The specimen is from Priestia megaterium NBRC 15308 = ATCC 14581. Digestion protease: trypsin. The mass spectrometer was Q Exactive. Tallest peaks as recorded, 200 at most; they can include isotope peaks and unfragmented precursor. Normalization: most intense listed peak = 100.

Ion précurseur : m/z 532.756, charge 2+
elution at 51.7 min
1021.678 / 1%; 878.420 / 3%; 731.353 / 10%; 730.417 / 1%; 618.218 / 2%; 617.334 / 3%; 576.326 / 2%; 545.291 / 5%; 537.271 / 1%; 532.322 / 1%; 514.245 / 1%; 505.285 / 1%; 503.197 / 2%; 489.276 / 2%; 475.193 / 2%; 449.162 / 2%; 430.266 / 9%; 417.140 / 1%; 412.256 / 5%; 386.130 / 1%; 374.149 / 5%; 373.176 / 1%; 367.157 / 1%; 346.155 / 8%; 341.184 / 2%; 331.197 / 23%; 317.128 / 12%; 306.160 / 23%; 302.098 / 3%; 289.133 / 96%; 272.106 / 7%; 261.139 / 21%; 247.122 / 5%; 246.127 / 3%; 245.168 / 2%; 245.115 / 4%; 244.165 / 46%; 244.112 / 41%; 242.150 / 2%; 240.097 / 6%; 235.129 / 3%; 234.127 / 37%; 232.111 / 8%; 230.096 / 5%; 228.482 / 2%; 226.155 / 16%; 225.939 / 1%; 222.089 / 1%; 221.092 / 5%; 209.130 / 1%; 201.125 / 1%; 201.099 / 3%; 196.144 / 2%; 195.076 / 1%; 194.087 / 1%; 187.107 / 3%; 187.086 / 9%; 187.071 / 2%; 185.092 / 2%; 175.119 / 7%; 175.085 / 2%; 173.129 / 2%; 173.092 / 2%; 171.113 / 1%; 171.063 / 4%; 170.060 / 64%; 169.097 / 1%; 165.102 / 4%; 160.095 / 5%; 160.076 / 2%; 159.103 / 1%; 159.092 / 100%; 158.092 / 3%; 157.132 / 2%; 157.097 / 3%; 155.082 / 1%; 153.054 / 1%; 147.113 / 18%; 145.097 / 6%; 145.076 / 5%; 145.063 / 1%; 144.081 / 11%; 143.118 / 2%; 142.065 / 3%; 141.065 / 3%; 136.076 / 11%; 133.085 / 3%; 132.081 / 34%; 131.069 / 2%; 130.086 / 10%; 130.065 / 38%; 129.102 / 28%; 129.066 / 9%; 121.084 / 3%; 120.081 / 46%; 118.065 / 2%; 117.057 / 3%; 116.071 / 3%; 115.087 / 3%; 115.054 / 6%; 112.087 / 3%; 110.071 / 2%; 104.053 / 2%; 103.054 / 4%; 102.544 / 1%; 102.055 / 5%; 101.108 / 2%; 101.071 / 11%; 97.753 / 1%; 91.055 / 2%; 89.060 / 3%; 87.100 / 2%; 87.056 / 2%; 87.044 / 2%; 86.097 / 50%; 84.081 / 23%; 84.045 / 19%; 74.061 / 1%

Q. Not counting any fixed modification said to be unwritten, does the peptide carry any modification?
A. The answer is no.

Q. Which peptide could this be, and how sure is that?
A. WFGEDVSPK 0.99

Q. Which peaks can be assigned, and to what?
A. 147.113 -> y1, 244.165 -> y2, 331.197 -> y3, 430.266 -> y4, 545.291 -> y5, 731.353 -> y7, 878.420 -> y8, 129.102 -> y1-18, 130.086 -> y1-17, 226.155 -> y2-18, 412.256 -> y4-18, 306.160 -> a2, 302.098 -> int. GED, 449.162 -> int. FGED, 84.045 -> imm E-18, 84.081 -> imm K-17, 101.108 -> imm K, 102.055 -> imm E, 120.081 -> imm F, 159.092 -> imm W, 121.084 -> imm F isotope, 160.095 -> imm W isotope, 245.168 -> y2 isotope

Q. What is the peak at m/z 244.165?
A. Peak m/z 244.165 -> y2: the last 2 residues (PK), charge 1+.

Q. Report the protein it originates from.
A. Bacterial extracellular solute-binding s, 3 family protein (BG04_2836, A0A0B6AMQ6), residues 265 to 273.

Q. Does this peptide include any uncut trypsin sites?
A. Zero missed sites.